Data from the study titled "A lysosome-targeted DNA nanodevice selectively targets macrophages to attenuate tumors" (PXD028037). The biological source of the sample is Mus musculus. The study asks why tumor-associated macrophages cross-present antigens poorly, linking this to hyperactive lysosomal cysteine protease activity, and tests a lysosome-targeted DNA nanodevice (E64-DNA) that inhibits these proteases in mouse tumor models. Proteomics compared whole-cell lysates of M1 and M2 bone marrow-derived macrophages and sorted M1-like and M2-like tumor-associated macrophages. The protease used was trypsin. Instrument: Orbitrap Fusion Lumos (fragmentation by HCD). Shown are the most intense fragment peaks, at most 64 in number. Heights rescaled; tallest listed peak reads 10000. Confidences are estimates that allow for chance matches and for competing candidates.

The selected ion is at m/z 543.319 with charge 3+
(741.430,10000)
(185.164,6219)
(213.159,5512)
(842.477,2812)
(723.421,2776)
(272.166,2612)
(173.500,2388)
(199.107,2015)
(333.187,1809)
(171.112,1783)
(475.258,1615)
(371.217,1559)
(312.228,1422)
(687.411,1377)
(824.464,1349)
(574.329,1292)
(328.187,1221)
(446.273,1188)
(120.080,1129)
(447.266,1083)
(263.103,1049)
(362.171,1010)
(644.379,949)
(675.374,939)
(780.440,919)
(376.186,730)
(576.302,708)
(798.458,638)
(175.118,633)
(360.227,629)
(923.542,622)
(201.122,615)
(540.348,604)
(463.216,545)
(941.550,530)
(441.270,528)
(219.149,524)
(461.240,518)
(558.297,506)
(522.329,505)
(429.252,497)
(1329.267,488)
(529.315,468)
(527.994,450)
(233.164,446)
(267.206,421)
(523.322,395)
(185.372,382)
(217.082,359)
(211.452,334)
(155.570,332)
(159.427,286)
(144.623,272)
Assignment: VLVLDFVTPTPLGTR - almost certain, 99%
Modified residues: none
Formula: C76H126N18O21
Bond coverage: 11 of 14
From protein: Thioredoxin reductase 1, cytoplasmic (Txnrd1, Q9JMH6)
Order not shown by the fragments: V1-L2, L4-D5, G13-T14
Interpreted peaks: {"imm F": 120.080, "internal-LG": 171.112, "y(1)": 175.118, "a(2)": 185.164, "internal-TP": 199.107, "internal-VT": 201.122, "b(2)": 213.159, "internal-DF": 263.103, "y(5)^2": 272.166, "b(3)": 312.228, "internal-VLD": 328.187, "y(3)": 333.187, "internal-DFV": 362.171, "y(7)^2": 371.217, "internal-LDF": 376.186, "y(4)-NH3": 429.252, "internal-LVLD": 441.270, "y(4)": 446.273, "internal-DFVT": 463.216, "internal-VLDF": 475.258, "b(5)-H2O": 522.329, "b(5)": 540.348, "y(6)": 644.379, "b(6)": 687.411, "y(7)-H2O": 723.421, "y(7)": 741.430, "y(8)-H2O": 824.464, "y(8)": 842.477, "y(9)-H2O": 923.542, "y(9)": 941.550}